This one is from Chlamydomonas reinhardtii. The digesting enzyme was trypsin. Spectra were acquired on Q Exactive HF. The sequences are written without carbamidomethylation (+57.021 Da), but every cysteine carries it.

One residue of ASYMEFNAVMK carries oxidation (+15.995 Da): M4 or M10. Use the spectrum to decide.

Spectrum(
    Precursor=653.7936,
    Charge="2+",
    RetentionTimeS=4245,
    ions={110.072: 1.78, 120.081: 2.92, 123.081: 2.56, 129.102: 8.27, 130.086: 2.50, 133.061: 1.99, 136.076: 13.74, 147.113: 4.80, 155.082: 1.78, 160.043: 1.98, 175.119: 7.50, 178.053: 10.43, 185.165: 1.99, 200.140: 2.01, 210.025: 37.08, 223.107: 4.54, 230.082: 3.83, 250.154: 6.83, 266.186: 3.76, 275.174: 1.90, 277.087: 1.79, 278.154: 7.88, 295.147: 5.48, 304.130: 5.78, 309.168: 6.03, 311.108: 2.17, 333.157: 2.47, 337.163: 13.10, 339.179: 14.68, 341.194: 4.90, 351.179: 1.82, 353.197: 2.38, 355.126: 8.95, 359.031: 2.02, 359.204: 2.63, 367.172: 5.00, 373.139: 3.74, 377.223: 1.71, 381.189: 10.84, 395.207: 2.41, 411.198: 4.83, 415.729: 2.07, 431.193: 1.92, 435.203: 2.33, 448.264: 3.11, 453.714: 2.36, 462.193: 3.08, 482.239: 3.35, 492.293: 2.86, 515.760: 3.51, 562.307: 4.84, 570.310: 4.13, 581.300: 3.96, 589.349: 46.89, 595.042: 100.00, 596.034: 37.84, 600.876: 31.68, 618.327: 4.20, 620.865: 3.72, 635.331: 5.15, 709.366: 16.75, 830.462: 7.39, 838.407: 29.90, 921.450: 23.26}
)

The residue carrying it is M4: ASYM(ox)EFNAVMK. M4 accounts for y2 at 278.154, y6 at 709.366 and y7 at 838.407, which M10 cannot do.

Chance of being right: 0.99
Peak assignments:
- 838.407: y7
- 921.450: y8-64
- 709.366: y6
- 136.076: imm Y
- 129.102: y1-18
- 278.154: y2
- 304.130: b3-18
- 562.307: y5
- 411.198: y7-17(2+)
- 147.113: y1
- 448.264: y4
- 120.081: imm F
- 130.086: y1-17
- 377.223: y3